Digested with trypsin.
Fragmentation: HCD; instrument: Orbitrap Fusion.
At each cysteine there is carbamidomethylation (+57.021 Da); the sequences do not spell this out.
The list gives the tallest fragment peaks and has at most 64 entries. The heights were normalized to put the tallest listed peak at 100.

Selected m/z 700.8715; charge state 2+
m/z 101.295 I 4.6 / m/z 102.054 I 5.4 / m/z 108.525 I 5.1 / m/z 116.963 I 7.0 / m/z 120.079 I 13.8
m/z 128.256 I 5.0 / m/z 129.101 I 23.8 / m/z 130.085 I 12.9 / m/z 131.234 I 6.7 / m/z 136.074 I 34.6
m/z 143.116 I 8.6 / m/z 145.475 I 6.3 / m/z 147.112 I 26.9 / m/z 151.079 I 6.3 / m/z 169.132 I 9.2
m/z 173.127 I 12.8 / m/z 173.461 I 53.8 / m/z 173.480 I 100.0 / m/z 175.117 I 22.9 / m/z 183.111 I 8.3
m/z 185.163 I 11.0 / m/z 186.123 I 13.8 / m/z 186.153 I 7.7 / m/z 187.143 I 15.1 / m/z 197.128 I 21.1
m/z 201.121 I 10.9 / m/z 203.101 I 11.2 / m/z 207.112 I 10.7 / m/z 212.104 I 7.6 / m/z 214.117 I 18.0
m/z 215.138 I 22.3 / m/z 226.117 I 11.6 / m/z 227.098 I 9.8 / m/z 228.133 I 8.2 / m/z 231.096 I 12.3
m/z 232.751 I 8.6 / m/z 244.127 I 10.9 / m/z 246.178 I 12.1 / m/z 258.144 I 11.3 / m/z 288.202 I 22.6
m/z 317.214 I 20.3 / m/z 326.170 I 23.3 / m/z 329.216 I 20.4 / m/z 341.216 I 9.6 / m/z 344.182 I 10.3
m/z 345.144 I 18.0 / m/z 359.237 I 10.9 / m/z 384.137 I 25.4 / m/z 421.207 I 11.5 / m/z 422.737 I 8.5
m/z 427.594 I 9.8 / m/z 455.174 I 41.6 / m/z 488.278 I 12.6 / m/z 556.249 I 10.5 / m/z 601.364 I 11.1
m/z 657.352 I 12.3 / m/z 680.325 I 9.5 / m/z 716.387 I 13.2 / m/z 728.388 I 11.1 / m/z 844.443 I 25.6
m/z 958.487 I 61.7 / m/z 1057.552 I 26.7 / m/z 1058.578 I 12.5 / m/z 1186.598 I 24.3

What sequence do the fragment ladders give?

A precursor at m/z 700.8715 with charge 2+ means a neutral mass of 1399.728 Da.

Stepping through the y ions from the C-terminus, beginning from water plus a proton (19.018):
y1 175.117: +156.099 = R
y2 288.202: +113.085 = L/I
y3 359.237: +71.035 = A
y4 488.278: +129.041 = E
y5 601.364: +113.086 = L/I
y6 716.387: +115.023 = D
y7 844.443: +128.056 = Q
y8 958.487: +114.044 = N
y9 1057.552: +99.065 = V
y10 1186.598: +129.046 = E
Whole peptide (MH+) minus the last y ion: 214.14 = possibly L/I + T (order not shown)

Here is the b series, read from the N-terminus and starting from a proton (1.007):
b2 215.138: +214.131 = possibly L/I + T (order not shown)
b3 344.182: +129.044 = E

From these steps alone: <214.131>EVNQDLEALR. I and L are not distinguished.

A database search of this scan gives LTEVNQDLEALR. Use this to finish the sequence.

LT weighs 214.132, for the gap of 214.131.
The peptide's calculated mass is 1399.731 Da.

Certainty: 0.99
Interpreted peaks: E immonium at 102.054, y1 at 175.117, a2 at 187.143, b2-H2O at 197.128, b2 at 215.138, y2 at 288.202, b3-H2O at 326.170, b3 at 344.182, y3 at 359.237, y4 at 488.278, y5 at 601.364, y6 at 716.387, y7 at 844.443, y8 at 958.487, y9 at 1057.552, y10 at 1186.598